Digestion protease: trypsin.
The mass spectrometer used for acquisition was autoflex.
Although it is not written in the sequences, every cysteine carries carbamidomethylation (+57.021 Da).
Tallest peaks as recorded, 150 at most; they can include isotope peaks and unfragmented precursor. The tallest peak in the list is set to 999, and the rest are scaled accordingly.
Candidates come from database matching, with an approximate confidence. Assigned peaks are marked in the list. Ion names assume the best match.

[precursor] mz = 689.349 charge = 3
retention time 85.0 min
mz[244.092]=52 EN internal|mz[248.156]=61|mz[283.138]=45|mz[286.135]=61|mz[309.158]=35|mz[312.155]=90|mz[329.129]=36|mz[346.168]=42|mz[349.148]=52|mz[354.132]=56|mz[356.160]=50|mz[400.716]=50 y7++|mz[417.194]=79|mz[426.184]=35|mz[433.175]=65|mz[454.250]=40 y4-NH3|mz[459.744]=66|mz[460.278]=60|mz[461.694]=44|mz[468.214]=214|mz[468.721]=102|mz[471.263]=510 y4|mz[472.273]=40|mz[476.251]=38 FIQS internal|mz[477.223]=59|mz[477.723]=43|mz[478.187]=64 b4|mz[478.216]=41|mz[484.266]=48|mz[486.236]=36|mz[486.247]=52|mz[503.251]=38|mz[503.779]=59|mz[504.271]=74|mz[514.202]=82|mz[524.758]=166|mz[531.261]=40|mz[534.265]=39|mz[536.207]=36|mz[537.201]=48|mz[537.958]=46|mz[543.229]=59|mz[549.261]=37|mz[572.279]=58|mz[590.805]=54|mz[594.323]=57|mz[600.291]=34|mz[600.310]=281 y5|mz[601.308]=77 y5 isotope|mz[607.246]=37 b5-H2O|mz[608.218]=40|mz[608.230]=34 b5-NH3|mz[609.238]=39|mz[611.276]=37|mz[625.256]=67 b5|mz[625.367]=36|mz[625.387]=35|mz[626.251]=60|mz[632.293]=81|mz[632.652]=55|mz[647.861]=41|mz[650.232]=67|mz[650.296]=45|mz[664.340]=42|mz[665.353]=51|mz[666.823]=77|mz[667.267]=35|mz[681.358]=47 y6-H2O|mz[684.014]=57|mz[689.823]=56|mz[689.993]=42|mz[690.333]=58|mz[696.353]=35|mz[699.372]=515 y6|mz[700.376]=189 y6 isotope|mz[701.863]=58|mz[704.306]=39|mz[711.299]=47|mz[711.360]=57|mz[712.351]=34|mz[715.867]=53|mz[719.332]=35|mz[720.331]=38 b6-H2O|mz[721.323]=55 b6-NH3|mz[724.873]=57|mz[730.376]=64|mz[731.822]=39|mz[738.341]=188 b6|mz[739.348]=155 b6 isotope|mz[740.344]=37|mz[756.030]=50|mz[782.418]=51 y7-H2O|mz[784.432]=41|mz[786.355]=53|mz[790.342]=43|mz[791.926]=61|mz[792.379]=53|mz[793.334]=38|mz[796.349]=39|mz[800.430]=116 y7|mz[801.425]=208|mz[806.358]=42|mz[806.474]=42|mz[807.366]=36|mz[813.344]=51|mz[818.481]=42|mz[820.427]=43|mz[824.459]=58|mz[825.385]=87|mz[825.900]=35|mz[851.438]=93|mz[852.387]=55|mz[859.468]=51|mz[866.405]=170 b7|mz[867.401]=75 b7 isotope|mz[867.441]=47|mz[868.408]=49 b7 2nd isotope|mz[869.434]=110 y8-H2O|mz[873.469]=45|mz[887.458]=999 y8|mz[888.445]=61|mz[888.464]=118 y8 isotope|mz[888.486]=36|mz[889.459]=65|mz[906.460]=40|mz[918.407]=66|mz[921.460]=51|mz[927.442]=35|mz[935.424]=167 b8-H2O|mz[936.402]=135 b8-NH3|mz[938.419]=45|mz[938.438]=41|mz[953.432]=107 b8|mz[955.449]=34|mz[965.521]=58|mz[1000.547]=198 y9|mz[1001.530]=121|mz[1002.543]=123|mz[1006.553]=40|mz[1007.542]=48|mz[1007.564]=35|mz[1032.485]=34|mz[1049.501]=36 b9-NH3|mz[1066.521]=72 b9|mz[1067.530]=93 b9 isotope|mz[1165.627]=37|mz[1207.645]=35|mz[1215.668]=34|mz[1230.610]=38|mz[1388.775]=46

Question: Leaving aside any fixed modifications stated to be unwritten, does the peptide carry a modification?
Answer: No.

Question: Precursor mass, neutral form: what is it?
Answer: The expression (m/z − 1.00728) × 3 evaluates to 2065.025 Da.

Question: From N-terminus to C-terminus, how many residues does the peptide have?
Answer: The peptide is 18 residues long.

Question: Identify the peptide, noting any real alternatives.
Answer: YAENFIQSIISTVEPAQR [0.99]